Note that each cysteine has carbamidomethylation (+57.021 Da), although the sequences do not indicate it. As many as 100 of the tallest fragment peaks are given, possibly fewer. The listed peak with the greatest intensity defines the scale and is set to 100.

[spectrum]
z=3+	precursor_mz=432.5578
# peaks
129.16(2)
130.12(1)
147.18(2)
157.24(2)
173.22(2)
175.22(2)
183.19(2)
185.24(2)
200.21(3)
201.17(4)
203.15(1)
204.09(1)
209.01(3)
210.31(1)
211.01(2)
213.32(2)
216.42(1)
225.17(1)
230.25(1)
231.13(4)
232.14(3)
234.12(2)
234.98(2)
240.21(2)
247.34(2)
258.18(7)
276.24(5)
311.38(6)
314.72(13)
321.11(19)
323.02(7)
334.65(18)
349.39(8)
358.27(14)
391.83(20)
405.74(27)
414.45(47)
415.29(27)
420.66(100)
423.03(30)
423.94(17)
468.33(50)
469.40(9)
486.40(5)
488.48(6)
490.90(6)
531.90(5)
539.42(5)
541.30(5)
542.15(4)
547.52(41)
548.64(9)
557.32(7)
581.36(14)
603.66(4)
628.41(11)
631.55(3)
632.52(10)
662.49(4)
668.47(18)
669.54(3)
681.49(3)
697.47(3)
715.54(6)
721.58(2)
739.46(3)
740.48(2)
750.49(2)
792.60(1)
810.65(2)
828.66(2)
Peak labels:
mz,ion
321.11,y3 +SSK
468.33,y4 +F
581.36,y5 +L
668.47,y6 +S
334.65,y6^2
739.46,y7 +A
486.40,b4
557.32,b5 +A
628.41,b6 +A
314.72,b6^2
715.54,b7 +S
358.27,b7^2
414.45,b8^2 +L
488.48,b9^2 +F
531.90,b10^2 +S
129.16,y1-H2O
539.42,b5-H2O
258.18,a2
405.74,y8^2 or b8-H2O^2
469.40,y4 13C
669.54,y6 13C
740.48,y7 13C
Best hit: ERAEAASLFSSK (confidence 99%)
Molecular formula: C55H90N16O20; Monoisotopic mass: 1294.6517 Da; Bond coverage: 7 of 11; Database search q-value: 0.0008; Order taken from the database: E1-E4, S11-K12

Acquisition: The sample originates from Arabidopsis thaliana. The digestion used trypsin. Spectra were acquired on LTQ Orbitrap Velos. Fragment m/z values are accurate only to about 0.5.